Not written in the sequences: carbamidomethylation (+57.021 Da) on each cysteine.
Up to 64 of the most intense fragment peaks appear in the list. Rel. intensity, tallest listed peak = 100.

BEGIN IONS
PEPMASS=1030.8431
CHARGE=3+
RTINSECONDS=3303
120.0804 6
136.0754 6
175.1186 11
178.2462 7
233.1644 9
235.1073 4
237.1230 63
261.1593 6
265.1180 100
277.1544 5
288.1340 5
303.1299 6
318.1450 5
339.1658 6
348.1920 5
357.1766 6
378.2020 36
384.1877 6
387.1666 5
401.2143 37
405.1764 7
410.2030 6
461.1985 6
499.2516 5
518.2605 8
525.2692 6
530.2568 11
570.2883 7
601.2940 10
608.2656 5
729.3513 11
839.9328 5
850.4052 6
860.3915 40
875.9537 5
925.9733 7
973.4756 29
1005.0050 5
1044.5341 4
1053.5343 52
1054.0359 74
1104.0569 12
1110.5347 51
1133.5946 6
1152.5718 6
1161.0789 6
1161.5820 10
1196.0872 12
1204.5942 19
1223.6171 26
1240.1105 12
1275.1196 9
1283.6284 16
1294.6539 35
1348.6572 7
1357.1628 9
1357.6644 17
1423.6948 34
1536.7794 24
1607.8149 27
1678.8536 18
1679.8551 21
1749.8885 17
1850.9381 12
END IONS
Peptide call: TYIFSASNTPSATAAALEALHIMQAEPER (99%)
Mods: none | Formula: C135H212N36O45S | Theoretical neutral mass: 3089.5128 Da | Backbone bonds with an ion: 25 of 28 | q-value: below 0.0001 | Precursor neutral mass: 3089.507 Da | Order taken from the database: T1-Y2, S11-A12, P27-E28
Peaks accounted for: b2+ = 265.1180 | y20++ iso1 = 1054.0359 | a2+ = 237.1230 | y20++ = 1053.5343 | y9+ = 1110.5347 | y7+ = 860.3915 | y3+ = 401.2143 | b3+ = 378.2020 | y11+ = 1294.6539 | y12+ = 1423.6948 | y8+ = 973.4756 | y14+ = 1607.8149 | y10+ = 1223.6171 | y13+ = 1536.7794 | y15+ iso1 = 1679.8551 | y23++ = 1204.5942 | y15+ = 1678.8536 | y26++ iso1 = 1357.6644 | y16+ = 1749.8885 | y25++ = 1283.6284 | y21++ = 1104.0569 | y23-NH3++ = 1196.0872 | y24++ = 1240.1105 | y17+ = 1850.9381 | y1+ = 175.1186 | y6+ = 729.3513 | y4+ = 530.2568 | y5+ = 601.2940 | y22++ iso1 = 1161.5820 | y26++ = 1357.1628 | y25-NH3++ = 1275.1196 | internal-IF-CO = 233.1644 | y26-NH3++ = 1348.6572 | y17++ = 925.9733 | immonium F = 120.0804 | internal-IF = 261.1593 | y22-NH3++ = 1152.5718 | y22++ = 1161.0789 | immonium Y = 136.0754 | y3-NH3+ = 384.1877 | internal-SNT = 303.1299 | internal-TPSA = 357.1766 | b4+ = 525.2692 | y15++ = 839.9328 | internal-PSATAA = 499.2516 | internal-YI = 277.1544 | internal-IFS = 348.1920 | y19++ = 1005.0050 | y20-H2O++ = 1044.5341 | internal-FS = 235.1073

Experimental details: organism=Prevotella intermedia ATCC 25611 = DSM 20706. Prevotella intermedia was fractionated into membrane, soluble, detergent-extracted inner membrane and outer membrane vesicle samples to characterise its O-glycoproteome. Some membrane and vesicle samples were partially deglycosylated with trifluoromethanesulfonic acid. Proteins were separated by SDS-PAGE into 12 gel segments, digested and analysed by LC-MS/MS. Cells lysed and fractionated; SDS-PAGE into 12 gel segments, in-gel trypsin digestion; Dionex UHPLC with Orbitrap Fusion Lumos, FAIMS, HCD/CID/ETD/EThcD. Recorded for this sample: strain: ATCC 25611. The proteins had been digested by trypsin. The mass spectrometer was Orbitrap Fusion Lumos.